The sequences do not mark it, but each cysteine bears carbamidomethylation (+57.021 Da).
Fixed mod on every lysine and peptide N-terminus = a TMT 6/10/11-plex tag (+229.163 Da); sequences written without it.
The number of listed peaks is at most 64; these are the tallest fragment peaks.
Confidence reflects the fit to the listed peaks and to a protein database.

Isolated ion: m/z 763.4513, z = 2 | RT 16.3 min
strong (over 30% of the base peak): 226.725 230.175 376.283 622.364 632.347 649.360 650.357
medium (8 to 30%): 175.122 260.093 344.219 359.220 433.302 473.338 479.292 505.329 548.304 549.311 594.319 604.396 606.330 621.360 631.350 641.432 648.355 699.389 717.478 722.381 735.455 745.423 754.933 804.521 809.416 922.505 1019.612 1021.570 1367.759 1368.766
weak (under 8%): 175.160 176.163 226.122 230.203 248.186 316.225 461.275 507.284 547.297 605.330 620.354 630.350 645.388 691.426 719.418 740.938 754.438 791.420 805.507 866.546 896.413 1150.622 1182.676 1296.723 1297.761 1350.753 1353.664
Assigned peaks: cleaved tag = 230.175, y1 = 376.283, b1 = 344.219, b5 = 809.416, y2 = 505.329, b6 = 922.505, p-NH3²⁺ = 754.933, y5 = 804.521, a2 = 479.292, b7 = 1021.570, y3 = 604.396, b3 = 594.319, b4 = 722.381, y7 = 1019.612, y4 = 717.478, b2 = 507.284, p-H2O²⁺ = 754.438, b8 = 1150.622, a1 = 316.225, y8 = 1182.676
Peptide matches:
1. NYSQSLVEK | confident
Modified residues: only the fixed ones
Chemical formula: C62[13C]8H114N14[15N]2O21
Mass error: +21.4 ppm
Observed mass: 1524.888 Da

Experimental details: The biological source of the sample is Arabidopsis thaliana. Experimental condition: material: whole seedlings. Digestion of the proteins employed trypsin. The spectra come from Q Exactive, and fragmentation was by HCD.